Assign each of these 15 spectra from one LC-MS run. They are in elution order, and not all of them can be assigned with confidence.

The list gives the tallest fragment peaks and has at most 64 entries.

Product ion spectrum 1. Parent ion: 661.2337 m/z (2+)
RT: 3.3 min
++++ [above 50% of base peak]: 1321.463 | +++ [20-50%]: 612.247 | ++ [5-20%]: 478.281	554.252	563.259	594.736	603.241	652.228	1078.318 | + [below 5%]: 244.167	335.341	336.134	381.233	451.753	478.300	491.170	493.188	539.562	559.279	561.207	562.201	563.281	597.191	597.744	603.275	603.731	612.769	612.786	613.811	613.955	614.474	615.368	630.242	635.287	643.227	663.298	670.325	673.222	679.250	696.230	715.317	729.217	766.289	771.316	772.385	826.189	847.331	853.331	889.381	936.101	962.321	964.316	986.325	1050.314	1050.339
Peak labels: 244.17 = y(2); 336.13 = b(3); 381.23 = y(3); 478.28 = y(4); 562.20 = y(9)(2+); 612.25 = precursor-98(2+); 652.23 = precursor-18(2+); 826.19 = b(7)-18; 986.33 = y(8); 1050.31 = a(9); 1078.32 = b(9); 1321.46 = precursor
Top hit: [Gln->pyro-Glu]-QSHS[Phospho]SSS[Phospho]PHPK
Confidence in the match: unlikely, 35%
Other contenders: [Gln->pyro-Glu]-QSHS[Phospho]S[Phospho]SSPHPK (unlikely, 20%); [Gln->pyro-Glu]-QSHSS[Phospho]SS[Phospho]PHPK (unlikely, 15%); [Gln->pyro-Glu]-QSHS[Phospho]SS[Phospho]SPHPK (unlikely, 10%); anything else (unlikely, 20%)
Same sequence; the site is what is uncertain.

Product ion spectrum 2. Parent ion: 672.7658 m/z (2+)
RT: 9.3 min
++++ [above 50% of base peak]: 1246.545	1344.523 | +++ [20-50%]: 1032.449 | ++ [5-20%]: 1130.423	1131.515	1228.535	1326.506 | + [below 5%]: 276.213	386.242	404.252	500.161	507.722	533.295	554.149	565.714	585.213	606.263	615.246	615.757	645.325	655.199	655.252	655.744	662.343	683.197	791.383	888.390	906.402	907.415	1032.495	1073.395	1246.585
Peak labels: 533.30 = y(5); 585.21 = b(6)-98; 655.20 = a(6); 662.34 = y(6); 683.20 = b(6); 1344.52 = precursor
Top hit: EGET[Phospho]EGEVGTEK
Confidence in the match: possible, 55%
Other contenders: anything else (possible, 45%)

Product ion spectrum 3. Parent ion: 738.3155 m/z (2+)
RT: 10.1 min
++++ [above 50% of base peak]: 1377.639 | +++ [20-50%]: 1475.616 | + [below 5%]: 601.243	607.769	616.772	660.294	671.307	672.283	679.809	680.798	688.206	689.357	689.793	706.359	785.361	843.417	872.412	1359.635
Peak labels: 672.28 = b(6)-98; 706.36 = y(6); 785.36 = b(7)-98; 843.42 = y(7); 872.41 = b(8)-98; 1475.62 = precursor
Top hit: AS[Phospho]QEHHLSEETK
Confidence in the match: probable, 90%
Protein: Breast cancer type 1 susceptibility protein (BRCA1, P38398)
Location: 1279-1290

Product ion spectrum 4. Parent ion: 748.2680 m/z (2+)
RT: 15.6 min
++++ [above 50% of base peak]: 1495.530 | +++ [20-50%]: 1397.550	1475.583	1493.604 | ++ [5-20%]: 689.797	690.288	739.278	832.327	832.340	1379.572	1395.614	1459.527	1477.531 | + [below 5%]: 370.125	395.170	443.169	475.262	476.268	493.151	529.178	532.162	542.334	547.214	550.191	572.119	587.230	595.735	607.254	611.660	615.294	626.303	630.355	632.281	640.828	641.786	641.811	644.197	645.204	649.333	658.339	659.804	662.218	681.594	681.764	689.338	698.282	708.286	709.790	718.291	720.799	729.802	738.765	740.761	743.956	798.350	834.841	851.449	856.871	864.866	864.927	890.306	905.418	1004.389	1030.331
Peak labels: 395.17 = b(4)-98; 493.15 = b(4); 587.23 = y(10)-98(2+); 905.42 = y(8)-98; 1495.53 = precursor
Top hit: HSST[Phospho]PNSS[Phospho]EFSR
Confidence in the match: unlikely, 10%
Other contenders: HSST[Phospho]PNS[Phospho]SEFSR (unlikely, 10%); HSST[Phospho]PNSSEFS[Phospho]R (unlikely, 10%); HSS[Phospho]TPNSS[Phospho]EFSR (unlikely, 5%); anything else (likely, 65%)
Same sequence; the site is what is uncertain.

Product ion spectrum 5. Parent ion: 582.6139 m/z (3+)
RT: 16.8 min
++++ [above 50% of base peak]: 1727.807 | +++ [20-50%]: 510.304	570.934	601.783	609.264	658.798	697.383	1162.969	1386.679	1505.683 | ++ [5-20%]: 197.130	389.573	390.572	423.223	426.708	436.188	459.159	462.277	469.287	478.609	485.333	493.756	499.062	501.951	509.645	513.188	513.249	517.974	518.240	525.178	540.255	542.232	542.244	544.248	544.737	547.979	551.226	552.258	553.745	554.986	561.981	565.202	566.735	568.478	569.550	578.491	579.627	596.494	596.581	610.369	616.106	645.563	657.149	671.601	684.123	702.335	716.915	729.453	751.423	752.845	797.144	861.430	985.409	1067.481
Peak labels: 542.24 = y(9)-18(2+); 601.78 = y(10)(2+); 609.26 = y(5); 658.80 = y(11)(2+); 752.85 = y(13)(2+); 985.41 = y(8)-17
Top hit: QLTSNTVQQHPST[Phospho]PK
Confidence in the match: possible, 50%
Other contenders: QLTSNTVQQHPS[Phospho]TPK (possible, 40%)
Same sequence; the site is what is uncertain.
Protein: Nuclear factor of activated T-cells 5 (NFAT5, O94916)
Location: 123-137

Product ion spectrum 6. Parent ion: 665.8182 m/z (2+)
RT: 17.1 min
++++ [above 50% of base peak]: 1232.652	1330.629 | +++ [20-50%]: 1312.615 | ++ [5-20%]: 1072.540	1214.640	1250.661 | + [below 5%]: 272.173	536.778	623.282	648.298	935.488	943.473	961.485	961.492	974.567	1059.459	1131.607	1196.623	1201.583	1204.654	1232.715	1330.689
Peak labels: 272.17 = y(2); 536.78 = y(9)(2+); 623.28 = b(6); 935.49 = y(8); 961.49 = b(9)-98; 974.57 = y(9)-98; 1059.46 = b(9); 1072.54 = y(9); 1201.58 = y(10); 1330.63 = precursor
Top hit: EEHGGLIRS[Phospho]PR
Confidence in the match: probable, 90%
Protein: Splicing factor U2AF 65 kDa subunit (U2AF2, P26368)
Location: 71-81

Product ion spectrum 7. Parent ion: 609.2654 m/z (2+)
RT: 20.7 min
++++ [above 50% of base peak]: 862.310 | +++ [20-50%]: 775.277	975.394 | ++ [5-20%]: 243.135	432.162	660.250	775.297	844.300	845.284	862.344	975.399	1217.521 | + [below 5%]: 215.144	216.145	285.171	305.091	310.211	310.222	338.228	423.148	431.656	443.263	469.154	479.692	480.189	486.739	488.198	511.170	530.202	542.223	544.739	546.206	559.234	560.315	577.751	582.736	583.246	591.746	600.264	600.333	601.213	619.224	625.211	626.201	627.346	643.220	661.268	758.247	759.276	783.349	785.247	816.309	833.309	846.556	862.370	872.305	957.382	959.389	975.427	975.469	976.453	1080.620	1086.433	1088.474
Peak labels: 243.14 = b(2); 423.15 = y(6)-17(2+); 431.66 = y(6)(2+); 479.69 = y(7)-17(2+); 488.20 = y(7)(2+); 544.74 = y(8)(2+); 546.21 = y(3); 600.26 = precursor-18(2+); 643.22 = y(4)-17; 660.25 = y(4); 758.25 = y(5)-17; 775.28 = y(5); 783.35 = b(7)-17; 844.30 = y(6)-18; 845.28 = y(6)-17; 862.31 = y(6); 957.38 = y(7)-18; 975.39 = y(7); 1088.47 = y(8); 1217.52 = precursor
Top hit: ELISDNQY[Phospho]R
Confidence in the match: confident, 99%
Protein: DNA replication licensing factor MCM3 (MCM3, P25205)
Location: 38-46

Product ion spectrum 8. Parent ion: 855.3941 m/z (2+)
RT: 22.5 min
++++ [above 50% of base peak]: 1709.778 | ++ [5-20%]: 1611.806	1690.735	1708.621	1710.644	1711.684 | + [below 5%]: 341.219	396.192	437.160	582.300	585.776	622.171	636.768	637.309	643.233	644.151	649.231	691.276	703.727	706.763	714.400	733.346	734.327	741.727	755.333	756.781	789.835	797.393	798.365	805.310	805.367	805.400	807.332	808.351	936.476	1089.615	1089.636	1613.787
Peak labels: 636.77 = b(12)-18(2+); 691.28 = b(7)-98; 733.35 = b(15)-98(2+); 1089.62 = y(11); 1709.78 = precursor
Top hit: SDNHS[Phospho]PAVVTTTVSSK
Confidence in the match: possible, 40%
Other contenders: S[Phospho]DNHSPAVVTTTVSSK (unlikely, 15%); anything else (possible, 45%)
Same sequence; the site is what is uncertain.

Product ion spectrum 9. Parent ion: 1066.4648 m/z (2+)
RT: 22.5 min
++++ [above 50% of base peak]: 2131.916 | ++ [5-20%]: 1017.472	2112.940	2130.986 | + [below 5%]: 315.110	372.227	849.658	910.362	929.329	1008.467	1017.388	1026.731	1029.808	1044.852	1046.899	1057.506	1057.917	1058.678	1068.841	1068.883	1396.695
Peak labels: 372.23 = y(4); 1017.47 = precursor-98(2+); 1396.70 = y(14); 2131.92 = precursor
Top hit: KVSSS[Phospho]S[Phospho]PQSGC[Carbamidomethyl]PSPTIPAGK
Confidence in the match: unlikely, 10%
Other contenders: KVSS[Phospho]SS[Phospho]PQSGC[Carbamidomethyl]PSPTIPAGK (unlikely, 10%); KVS[Phospho]SSS[Phospho]PQSGC[Carbamidomethyl]PSPTIPAGK (unlikely, 10%); KVSSSS[Phospho]PQSGC[Carbamidomethyl]PS[Phospho]PTIPAGK (unlikely, 5%); anything else (likely, 65%)
Same sequence; the site is what is uncertain.

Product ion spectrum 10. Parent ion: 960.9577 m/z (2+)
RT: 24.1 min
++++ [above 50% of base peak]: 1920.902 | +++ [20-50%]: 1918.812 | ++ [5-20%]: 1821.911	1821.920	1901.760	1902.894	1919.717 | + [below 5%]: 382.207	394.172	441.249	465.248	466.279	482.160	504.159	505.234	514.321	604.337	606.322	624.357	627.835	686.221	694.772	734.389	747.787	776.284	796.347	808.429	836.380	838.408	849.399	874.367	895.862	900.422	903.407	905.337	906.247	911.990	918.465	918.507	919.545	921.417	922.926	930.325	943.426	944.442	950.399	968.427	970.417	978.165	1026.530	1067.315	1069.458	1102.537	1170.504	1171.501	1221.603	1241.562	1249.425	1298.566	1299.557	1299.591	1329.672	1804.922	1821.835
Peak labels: 394.17 = b(4)-17; 441.25 = y(4)-18; 606.32 = b(6)-17; 734.39 = b(8)-17; 950.40 = y(9)-18; 1069.46 = y(10); 1170.50 = y(11); 1171.50 = y(11) 13C; 1221.60 = b(13)-17; 1241.56 = y(12); 1298.57 = y(13); 1920.90 = precursor
Top hit: QPGQVIGATTPSTGS[Phospho]PTNK
Confidence in the match: likely, 65%
Other contenders: QPGQVIGATTPSTGSPT[Phospho]NK (unlikely, 10%); QPGQVIGATTPS[Phospho]TGSPTNK (unlikely, 5%); anything else (unlikely, 20%)
Same sequence; the site is what is uncertain.
Protein: YEATS domain-containing protein 2 (YEATS2, Q9ULM3)
Location: 505-523

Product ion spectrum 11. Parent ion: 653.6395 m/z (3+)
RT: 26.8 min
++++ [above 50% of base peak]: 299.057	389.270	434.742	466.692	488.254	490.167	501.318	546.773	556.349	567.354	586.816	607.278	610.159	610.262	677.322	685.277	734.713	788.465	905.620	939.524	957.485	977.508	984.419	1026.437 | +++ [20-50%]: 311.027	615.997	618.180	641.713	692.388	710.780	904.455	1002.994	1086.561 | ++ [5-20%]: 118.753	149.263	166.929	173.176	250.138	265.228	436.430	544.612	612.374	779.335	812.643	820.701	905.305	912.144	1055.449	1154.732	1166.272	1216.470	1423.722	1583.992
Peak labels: 488.25 = b(9)(2+); 556.35 = y(5); 607.28 = b(5); 904.46 = b(8); 957.49 = b(9)-18; 984.42 = y(8); 1055.45 = y(9)
Top hit: LKT[Phospho]PSTPVAC[Carbamidomethyl]ST[Phospho]PAQLK
Confidence in the match: unlikely, 20%
Other contenders: LKTPST[Phospho]PVAC[Carbamidomethyl]ST[Phospho]PAQLK (unlikely, 15%); LKTPS[Phospho]TPVAC[Carbamidomethyl]ST[Phospho]PAQLK (unlikely, 15%); LKT[Phospho]PST[Phospho]PVAC[Carbamidomethyl]STPAQLK (unlikely, 5%); anything else (possible, 45%)
Same sequence; the site is what is uncertain.

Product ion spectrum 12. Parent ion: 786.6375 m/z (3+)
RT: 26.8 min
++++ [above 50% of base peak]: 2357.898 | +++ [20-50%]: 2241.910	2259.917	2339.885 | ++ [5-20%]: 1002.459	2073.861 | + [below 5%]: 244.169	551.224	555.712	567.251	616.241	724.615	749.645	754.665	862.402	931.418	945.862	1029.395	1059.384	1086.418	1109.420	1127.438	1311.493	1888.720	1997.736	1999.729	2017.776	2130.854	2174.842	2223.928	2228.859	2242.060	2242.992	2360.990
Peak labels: 244.17 = y(2); 567.25 = y(10)-98(2+); 616.24 = y(10)(2+); 724.62 = y(18)(3+); 862.40 = y(7); 931.42 = y(8)-98; 1002.46 = y(9)-98; 1029.40 = y(8); 1086.42 = y(18)(2+); 1109.42 = b(10)-18; 1127.44 = b(10); 1311.49 = b(12)-18; 1888.72 = y(15); 1999.73 = y(16)-18; 2017.78 = y(16); 2073.86 = y(18)-98; 2130.85 = y(19)-98; 2228.86 = y(19); 2357.90 = precursor
Top hit: EGPGEEHFEDMAS[Phospho]DEDMKPK
Confidence in the match: probable, 90%
Protein: AT-rich interactive domain-containing protein 3A (ARID3A, Q99856)
Location: 107-126

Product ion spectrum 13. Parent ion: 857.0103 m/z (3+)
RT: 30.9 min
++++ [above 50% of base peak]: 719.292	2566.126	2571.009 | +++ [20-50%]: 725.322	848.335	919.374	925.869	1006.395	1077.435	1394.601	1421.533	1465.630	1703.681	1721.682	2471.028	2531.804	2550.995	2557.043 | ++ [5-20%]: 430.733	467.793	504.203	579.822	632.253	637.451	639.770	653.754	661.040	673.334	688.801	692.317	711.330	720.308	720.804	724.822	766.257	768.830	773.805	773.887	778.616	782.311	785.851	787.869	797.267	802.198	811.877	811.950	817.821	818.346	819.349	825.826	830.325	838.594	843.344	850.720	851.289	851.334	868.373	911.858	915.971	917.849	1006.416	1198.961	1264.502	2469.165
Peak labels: 632.25 = y(11)(2+); 653.75 = b(12)(2+); 688.80 = y(12)(2+); 719.29 = y(5); 782.31 = b(15)(2+); 785.85 = y(14)(2+); 825.83 = b(16)(2+); 830.33 = y(6)-18; 848.34 = y(6); 851.33 = precursor-17(3+); 919.37 = y(7); 925.87 = b(18)(2+); 1006.40 = y(8); 1077.44 = y(9); 1198.96 = y(21)(2+); 1394.60 = b(14)-98; 1421.53 = b(13); 1465.63 = b(15)-98; 1703.68 = b(17)-18; 1721.68 = b(17)
Top hit: TATC[Carbamidomethyl]HSSSS[Phospho]PPIDAASAEPY[Phospho]GFR
Confidence in the match: possible, 40%
Other contenders: TATC[Carbamidomethyl]HS[Phospho]SSSPPIDAASAEPY[Phospho]GFR (unlikely, 15%); TATC[Carbamidomethyl]HSS[Phospho]SSPPIDAASAEPY[Phospho]GFR (unlikely, 10%); TATC[Carbamidomethyl]HSSS[Phospho]SPPIDAASAEPY[Phospho]GFR (unlikely, 10%); anything else (unlikely, 25%)
Same sequence; the site is what is uncertain.

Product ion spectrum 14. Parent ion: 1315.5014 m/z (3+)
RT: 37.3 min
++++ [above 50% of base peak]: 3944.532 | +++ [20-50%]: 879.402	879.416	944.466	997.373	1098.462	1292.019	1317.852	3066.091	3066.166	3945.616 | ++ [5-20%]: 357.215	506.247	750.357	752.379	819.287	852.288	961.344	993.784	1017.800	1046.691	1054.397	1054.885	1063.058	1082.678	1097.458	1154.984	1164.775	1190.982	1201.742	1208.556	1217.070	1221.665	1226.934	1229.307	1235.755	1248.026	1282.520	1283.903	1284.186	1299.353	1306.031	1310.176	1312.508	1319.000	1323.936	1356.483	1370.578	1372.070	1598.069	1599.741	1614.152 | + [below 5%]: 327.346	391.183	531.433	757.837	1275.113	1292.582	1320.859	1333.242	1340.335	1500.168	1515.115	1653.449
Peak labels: 506.25 = y(4); 750.36 = b(7); 879.42 = b(8); 961.34 = y(16)(2+); 1054.40 = y(18)(2+); 1226.93 = y(21)(2+); 1598.07 = y(27)(2+); 3066.09 = y(26)
Top hit: EETPPPVEPEEEEDTEDAGLDDWEAM[Oxidation]AS[Phospho]DEETEK
Confidence in the match: possible, 60%
Other contenders: anything else (possible, 40%)

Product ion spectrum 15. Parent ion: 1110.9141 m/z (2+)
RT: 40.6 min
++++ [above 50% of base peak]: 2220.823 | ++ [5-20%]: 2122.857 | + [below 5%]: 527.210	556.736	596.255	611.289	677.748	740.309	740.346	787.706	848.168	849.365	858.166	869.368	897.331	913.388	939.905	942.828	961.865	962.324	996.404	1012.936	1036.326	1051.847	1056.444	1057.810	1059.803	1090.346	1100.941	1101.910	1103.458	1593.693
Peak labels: 527.21 = y(4); 611.29 = b(5); 740.31 = b(6); 869.37 = b(7); 897.33 = b(14)(2+); 961.87 = b(15)(2+); 1101.91 = precursor-18(2+); 2220.82 = precursor
Top hit: SKHEEEEWT[Phospho]DDDLVES[Phospho]L
Confidence in the match: probable, 85%
Other contenders: S[Phospho]KHEEEEWTDDDLVES[Phospho]L (unlikely, 5%)
Same sequence; the site is what is uncertain.
Protein: Cyclin-H (CCNH, P51946)
Location: 307-323

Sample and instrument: Source species: Homo sapiens. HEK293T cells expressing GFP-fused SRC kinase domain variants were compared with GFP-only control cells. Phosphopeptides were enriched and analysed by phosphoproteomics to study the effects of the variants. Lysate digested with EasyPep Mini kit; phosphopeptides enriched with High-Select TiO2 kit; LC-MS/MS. The digestion used trypsin.